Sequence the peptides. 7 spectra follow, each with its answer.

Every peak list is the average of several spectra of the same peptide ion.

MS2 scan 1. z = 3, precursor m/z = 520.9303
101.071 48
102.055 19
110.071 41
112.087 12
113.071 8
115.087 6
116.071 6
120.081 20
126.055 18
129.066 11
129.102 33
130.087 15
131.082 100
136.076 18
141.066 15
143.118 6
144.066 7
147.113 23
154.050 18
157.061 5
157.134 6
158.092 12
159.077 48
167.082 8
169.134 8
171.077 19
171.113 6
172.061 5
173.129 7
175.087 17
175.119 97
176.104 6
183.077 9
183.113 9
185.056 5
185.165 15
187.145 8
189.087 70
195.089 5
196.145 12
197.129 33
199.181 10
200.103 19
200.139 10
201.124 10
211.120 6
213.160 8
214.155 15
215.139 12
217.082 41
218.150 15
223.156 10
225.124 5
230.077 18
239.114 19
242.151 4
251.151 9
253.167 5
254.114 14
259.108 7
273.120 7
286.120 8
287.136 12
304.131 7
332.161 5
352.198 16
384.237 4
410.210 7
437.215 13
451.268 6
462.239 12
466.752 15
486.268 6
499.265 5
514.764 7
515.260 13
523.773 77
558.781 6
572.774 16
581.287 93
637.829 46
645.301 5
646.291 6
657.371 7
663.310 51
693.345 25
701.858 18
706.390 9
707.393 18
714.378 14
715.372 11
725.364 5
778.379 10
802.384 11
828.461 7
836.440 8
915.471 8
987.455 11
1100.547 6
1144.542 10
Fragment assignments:
immonium Q: 101.071
immonium E: 102.055
immonium R-NH3: 112.087
immonium F: 120.081
a2: 131.082
b2-H2O: 141.066
y1-NH3: 158.092
b2: 159.077
y1: 175.119
int AQ: 200.103
int QI-CO: 214.155
int N(+0.98)N: 230.077
int QI: 242.151
y2-NH3: 273.120
b3: 287.136
y5(2+): 332.161
int NIR: 384.237
y6(2+): 410.210
y3: 437.215
y7(2+): 466.752
int N(+0.98)NIR: 499.265
y8-H2O(2+): 514.764
y8(2+): 523.773
y9-NH3(2+): 572.774
y9(2+): 581.287
y10(2+): 637.829
y5-H2O: 645.301
y5-NH3: 646.291
y5: 663.310
y11-NH3(2+): 693.345
y11(2+): 701.858
y6-NH3: 802.384
y7-NH3: 915.471
y9-NH3: 1144.542
Peptide call: SAQIN(+0.98)NIRPEFDR [95%]; SAQINN(+0.98)IRPEFDR [5%]
PTMs: deamidation on N5

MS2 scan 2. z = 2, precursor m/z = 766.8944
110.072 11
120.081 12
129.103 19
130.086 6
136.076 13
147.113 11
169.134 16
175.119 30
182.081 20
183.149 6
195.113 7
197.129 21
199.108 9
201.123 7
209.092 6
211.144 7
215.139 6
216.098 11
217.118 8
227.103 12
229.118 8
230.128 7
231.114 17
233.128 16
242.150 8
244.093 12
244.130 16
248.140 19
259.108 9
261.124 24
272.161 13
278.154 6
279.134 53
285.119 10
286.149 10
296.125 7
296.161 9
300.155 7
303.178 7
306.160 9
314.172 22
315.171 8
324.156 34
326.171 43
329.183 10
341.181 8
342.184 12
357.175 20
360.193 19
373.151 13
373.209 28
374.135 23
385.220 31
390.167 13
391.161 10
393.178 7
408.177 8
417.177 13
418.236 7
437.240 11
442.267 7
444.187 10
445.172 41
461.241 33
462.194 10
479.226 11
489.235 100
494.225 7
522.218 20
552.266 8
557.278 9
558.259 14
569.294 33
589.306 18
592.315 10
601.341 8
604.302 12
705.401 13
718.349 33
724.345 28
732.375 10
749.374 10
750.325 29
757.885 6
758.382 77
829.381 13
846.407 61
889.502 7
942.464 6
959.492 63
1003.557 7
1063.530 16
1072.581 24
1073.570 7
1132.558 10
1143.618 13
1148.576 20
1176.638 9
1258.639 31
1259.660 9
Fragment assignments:
immonium F: 120.081
y1: 175.119
y2-NH3: 286.149
y2: 303.178
b3: 385.220
y5: 601.341
b6: 732.375
prec-H2O(2+): 757.885
prec-NH3(2+): 758.382
y10: 1148.576
Peptide call: RIDFAEAENLAQR [90%]
PTMs: none

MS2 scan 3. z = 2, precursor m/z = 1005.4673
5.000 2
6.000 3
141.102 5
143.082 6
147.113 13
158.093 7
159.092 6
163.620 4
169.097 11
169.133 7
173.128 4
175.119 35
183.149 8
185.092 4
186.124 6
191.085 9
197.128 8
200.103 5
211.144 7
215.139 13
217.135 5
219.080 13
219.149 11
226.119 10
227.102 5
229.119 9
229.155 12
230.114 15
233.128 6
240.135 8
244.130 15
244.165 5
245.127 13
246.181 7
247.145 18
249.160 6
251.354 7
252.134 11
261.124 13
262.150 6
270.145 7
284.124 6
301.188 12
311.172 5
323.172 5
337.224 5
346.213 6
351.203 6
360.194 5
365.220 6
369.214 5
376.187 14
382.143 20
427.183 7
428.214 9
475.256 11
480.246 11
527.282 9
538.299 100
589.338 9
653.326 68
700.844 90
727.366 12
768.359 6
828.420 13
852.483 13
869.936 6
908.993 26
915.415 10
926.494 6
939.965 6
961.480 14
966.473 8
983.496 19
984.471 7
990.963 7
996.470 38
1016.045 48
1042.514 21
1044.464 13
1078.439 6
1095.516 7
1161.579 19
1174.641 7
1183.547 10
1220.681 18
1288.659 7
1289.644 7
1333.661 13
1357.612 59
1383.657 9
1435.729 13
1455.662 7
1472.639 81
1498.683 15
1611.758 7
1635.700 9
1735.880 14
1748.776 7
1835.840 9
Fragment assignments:
y1-NH3: 158.093
y1: 175.119
a2: 191.085
b2: 219.080
int ID: 229.119
y2-NH3: 245.127
y2: 262.150
b3: 382.143
y4: 538.299
y5: 653.326
y11(2+): 700.844
y6: 768.359
y7: 915.415
b8: 966.473
prec-H2O(2+): 996.470
y8: 1044.464
b9: 1095.516
y9-NH3: 1183.547
b11: 1357.612
y11-NH3: 1383.657
b12: 1472.639
y12-NH3: 1498.683
y13-NH3: 1611.758
b13: 1635.700
b14: 1748.776
Peptide call: SMYIDSLREFDDYLSR [99%]
PTMs: none

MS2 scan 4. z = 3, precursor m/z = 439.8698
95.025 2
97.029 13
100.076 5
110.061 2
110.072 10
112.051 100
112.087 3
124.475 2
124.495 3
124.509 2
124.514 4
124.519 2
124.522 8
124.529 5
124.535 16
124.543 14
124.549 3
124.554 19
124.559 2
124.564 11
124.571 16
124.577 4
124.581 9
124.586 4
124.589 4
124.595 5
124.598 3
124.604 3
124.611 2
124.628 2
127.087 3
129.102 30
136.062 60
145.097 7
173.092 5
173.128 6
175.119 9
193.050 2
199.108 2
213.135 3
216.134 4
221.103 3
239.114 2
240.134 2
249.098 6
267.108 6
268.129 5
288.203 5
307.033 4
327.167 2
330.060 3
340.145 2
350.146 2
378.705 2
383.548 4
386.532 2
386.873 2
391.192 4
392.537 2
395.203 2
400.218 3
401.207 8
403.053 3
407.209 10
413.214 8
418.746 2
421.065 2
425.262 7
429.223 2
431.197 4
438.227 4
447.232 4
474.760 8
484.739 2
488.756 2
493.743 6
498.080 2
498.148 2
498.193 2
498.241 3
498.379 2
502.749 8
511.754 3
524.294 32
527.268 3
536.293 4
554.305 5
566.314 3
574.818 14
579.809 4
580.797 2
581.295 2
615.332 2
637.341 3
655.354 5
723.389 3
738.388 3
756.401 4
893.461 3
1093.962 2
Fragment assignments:
immonium H: 110.072
immonium R-NH3: 112.087
b3(2+): 173.092
y1: 175.119
b2-NH3: 199.108
y3(2+): 213.135
b2: 216.134
y2: 288.203
b3-H2O: 327.167
y6(2+): 378.705
prec-H3PO4(3+): 407.209
y3: 425.262
y4-H2O: 536.293
y4: 554.305
y5-H2O: 637.341
y5: 655.354
y6-H2O: 738.388
y6: 756.401
Peptide call: SKEH(+79.97)TTEHLR [90%]
PTMs: phosphorylation on H4

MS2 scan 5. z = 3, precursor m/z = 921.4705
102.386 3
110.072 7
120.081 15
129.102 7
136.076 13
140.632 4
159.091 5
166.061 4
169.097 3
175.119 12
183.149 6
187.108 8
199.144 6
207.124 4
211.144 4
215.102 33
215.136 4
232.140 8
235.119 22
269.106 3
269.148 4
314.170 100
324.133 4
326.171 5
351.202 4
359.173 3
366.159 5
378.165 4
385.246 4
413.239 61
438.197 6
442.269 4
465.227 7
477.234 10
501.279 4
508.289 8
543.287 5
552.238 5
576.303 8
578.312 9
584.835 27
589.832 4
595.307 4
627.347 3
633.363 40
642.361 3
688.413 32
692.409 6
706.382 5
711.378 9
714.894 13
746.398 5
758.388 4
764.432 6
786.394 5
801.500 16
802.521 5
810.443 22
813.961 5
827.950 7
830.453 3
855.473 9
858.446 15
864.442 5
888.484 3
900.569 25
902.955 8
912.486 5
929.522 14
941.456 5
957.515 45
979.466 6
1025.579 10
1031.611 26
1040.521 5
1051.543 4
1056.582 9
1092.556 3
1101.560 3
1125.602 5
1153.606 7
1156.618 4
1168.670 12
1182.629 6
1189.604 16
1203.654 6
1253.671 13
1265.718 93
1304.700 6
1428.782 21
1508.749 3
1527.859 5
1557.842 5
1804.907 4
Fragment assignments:
immonium F: 120.081
immonium Y: 136.076
y1: 175.119
y2: 232.140
y4: 508.289
b5: 543.287
y6: 692.409
b7: 711.378
a8: 830.453
y7: 855.473
b8: 858.446
a9: 929.522
b9: 957.515
y9: 1025.579
y21-H2O(2+): 1101.560
b11: 1125.602
y10: 1156.618
b12: 1182.629
y11: 1253.671
Peptide call: RGESLPAFVPAGPDN(+0.98)PMGLYAIYIGR [99%]
PTMs: deamidation on N15

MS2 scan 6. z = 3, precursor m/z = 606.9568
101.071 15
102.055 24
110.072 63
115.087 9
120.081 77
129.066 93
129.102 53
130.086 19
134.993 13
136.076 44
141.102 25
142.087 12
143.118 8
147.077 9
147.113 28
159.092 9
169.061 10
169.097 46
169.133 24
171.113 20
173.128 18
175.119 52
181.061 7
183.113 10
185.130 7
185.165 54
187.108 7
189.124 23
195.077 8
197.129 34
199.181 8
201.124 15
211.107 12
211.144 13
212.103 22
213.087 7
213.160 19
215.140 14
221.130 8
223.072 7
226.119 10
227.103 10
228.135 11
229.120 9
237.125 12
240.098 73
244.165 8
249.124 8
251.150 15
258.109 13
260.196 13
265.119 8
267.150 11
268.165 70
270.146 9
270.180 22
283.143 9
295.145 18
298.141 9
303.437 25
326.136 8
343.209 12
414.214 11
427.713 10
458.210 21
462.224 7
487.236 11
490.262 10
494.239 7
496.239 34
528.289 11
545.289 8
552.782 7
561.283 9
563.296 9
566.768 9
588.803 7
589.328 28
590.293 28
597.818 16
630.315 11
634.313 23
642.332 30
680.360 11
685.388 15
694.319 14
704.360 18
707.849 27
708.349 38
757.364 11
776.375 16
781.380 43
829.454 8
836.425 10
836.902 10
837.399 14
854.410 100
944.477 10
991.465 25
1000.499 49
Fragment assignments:
immonium Q: 101.071
a1: 102.055
immonium H: 110.072
immonium F: 120.081
immonium Y: 136.076
y1: 175.119
b2-H2O: 240.098
b2: 258.109
y3-NH3: 414.214
y7(2+): 427.713
int FFY: 458.210
y8-H2O(2+): 487.236
y8(2+): 496.239
y4: 528.289
y9(2+): 552.782
int FYIH: 561.283
y10(2+): 634.313
y5: 642.332
y11(2+): 707.849
y11(2+)+i: 708.349
y6: 757.364
y12(2+): 781.380
y13-NH3(2+): 836.902
y13-NH3(2+)+i: 837.399
y7: 854.410
y8: 991.465
Peptide call: (+42.01)-SQFFYIHPDNPQQR [99%]
PTMs: acetylation on the N-terminus

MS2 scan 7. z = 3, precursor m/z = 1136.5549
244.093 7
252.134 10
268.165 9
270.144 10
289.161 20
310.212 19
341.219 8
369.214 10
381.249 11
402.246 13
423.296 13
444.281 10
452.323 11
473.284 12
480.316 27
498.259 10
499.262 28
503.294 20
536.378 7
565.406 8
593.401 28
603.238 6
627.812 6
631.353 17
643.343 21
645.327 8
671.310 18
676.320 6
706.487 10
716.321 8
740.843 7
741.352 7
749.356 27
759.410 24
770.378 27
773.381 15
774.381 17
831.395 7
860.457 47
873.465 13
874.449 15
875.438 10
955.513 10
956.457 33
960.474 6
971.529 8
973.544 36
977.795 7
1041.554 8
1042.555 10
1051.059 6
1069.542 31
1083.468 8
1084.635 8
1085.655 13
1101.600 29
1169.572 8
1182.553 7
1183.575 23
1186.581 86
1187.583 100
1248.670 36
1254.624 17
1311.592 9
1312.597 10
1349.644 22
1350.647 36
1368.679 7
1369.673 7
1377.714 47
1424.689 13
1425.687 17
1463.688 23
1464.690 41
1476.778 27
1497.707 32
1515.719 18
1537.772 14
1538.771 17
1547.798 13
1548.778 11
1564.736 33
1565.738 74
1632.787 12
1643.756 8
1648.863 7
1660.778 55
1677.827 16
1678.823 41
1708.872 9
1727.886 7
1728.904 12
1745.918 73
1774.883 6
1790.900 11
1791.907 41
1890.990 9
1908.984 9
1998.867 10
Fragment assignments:
int PTA-H2O: 252.134
int PTA: 270.144
y2: 289.161
int PTAV: 369.214
y3: 402.246
int PTAVE: 498.259
b5: 499.262
y4: 503.294
y5: 631.353
int PTAVEF: 645.327
b7: 671.310
y6: 759.410
b8: 770.378
y7: 860.457
y15(2+): 873.465
b9: 956.457
y8: 973.544
a10: 1041.554
a10+i: 1042.555
b10: 1069.542
y9: 1101.600
y10: 1248.670
y11: 1377.714
y12: 1476.778
y14: 1648.863
y15-NH3: 1728.904
y15: 1745.918
y16: 1908.984
Peptide call: RLGGN(+0.98)GDVWLN(+0.98)AN(+0.98)EYPTAVEFQLTQQTLNR [99%]
PTMs: deamidation on N5, deamidation on N11 and deamidation on N13

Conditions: The sample was obtained from Escherichia coli. MS2 fragmentation method: HCD.